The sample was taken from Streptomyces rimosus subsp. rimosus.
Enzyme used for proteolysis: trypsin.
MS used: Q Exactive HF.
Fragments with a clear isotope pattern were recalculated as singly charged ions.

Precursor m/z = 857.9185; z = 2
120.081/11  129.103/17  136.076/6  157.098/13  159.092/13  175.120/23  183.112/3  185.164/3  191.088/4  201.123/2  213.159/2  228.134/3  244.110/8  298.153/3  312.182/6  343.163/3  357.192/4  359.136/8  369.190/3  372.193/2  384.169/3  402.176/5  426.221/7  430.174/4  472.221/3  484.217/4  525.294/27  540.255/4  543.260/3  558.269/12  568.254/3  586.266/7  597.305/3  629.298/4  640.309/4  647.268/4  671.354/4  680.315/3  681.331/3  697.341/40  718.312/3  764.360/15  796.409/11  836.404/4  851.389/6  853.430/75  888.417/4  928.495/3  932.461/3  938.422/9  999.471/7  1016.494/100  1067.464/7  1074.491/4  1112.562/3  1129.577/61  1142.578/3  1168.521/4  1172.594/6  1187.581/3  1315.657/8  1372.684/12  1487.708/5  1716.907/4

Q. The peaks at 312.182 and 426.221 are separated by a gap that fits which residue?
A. That is a gap of 114.039, so it matches asparagine (N) (residue mass 114.043).

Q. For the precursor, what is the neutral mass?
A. The calculation (m/z − 1.00728) × 2 returns 1713.822 Da.

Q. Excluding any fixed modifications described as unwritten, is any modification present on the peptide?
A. No modifications to list.

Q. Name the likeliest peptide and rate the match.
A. GVADGWLYGVGDVNHR
Est. probability: 99%

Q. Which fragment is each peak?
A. [(129.103, "a2"), (136.076, "Imm-Y"), (157.098, "b2"), (159.092, "Imm-W"), (175.120, "y1"), (228.134, "b3"), (244.110, "internal GW"), (312.182, "y2"), (343.163, "b4"), (357.192, "internal GWL"), (359.136, "internal DGW"), (426.221, "y3"), (430.174, "internal ADGW"), (472.221, "internal DGWL"), (525.294, "y4"), (558.269, "a6"), (568.254, "b6-H2O"), (586.266, "b6"), (680.315, "y6-NH3"), (681.331, "b7-H2O"), (697.341, "y6"), (796.409, "y7"), (836.404, "y8-NH3"), (853.430, "y8"), (999.471, "y9-NH3"), (1016.494, "y9"), (1112.562, "y10-NH3"), (1129.577, "y10"), (1315.657, "y11"), (1372.684, "y12"), (1487.708, "y13")]

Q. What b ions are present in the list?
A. b2, b3, b4 and b6.

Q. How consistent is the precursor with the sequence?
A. Calculated m/z: 857.9184; error: +0.1 ppm.

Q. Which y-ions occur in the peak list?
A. y1, y2, y3, y4, y6, y7, y8, y9, y10, y11, y12 and y13.

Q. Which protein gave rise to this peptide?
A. Dihydrolipoyl dehydrogenase (lpd2, A0ABY3Z5H4), residues 308 to 323.